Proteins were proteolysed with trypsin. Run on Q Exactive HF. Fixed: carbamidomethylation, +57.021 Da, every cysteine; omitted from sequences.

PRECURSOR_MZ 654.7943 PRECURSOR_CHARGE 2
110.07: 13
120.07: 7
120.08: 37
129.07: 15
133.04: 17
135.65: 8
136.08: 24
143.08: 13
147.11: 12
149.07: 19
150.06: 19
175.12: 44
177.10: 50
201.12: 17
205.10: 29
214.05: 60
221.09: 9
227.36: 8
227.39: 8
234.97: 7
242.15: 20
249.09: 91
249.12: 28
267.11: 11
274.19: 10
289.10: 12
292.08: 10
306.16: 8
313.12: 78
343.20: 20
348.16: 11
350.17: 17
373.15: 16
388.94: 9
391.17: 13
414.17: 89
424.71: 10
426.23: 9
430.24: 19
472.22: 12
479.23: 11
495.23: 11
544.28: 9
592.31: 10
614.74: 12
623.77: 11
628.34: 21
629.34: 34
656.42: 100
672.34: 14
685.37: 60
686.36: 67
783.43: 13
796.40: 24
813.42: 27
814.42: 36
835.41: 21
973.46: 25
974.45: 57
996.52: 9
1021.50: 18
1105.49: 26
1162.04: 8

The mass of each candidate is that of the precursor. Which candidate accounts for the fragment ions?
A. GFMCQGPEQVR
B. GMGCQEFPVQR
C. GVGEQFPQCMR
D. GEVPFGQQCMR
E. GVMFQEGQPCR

The answer is A. In terms of matched b and y ions, the counts are 7 for A, 1 for B, 2 for C, 2 for D and 2 for E.

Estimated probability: 99%
Fragment ions: 685.37 [y6], 177.10 [a2], 175.12 [y1], 120.08 [Imm-F], 205.10 [b2], 813.42 [y7], 973.46 [y8], 796.40 [y7-17], 628.34 [y5], 133.04 [Imm-C(cam)], 274.19 [y2], 306.16 [y5-17^2]